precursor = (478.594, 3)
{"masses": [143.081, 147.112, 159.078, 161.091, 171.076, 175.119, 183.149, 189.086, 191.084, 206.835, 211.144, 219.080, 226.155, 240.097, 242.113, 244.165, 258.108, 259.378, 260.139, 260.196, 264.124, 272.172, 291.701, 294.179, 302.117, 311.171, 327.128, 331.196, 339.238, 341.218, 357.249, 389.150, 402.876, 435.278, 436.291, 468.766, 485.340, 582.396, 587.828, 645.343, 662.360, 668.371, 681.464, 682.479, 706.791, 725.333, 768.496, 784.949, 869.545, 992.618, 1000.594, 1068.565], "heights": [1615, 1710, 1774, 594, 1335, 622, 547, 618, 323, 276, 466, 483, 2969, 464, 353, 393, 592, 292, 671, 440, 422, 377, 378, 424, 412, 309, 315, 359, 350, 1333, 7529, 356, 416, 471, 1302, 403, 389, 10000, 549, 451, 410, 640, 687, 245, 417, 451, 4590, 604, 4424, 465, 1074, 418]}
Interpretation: ASTSSMTSVPKPLK
Reliability: very high, 99%
Modified residues: none
Formula: C61H108N16O21S
Theoretical neutral mass: 1432.7596 Da
Share of listed intensity explained: 74%
Bonds covered: 10 of 13
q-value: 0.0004
Measured neutral mass: 1432.760 Da
What each peak is:
y1	147.112
b2	159.078
ST-CO internal	161.091
ST-H2O internal	171.076
PL-CO internal	183.149
ST internal	189.086
SM-CO internal	191.084
PL internal	211.144
SM internal	219.080
PK internal	226.155
b3-H2O	242.113
y2	260.196
y5 2+	291.701
y3-H2O	339.238
y3	357.249
y8 2+	435.278
PKPL internal	436.291
y4	485.340
y5	582.396
y11 2+	587.828
y6	681.464
y7	768.496
y8	869.545

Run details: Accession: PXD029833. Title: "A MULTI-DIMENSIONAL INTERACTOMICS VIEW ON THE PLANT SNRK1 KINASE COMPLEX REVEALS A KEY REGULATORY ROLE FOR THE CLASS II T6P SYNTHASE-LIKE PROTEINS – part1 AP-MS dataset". The sample is from Arabidopsis thaliana. Digestion was done with trypsin.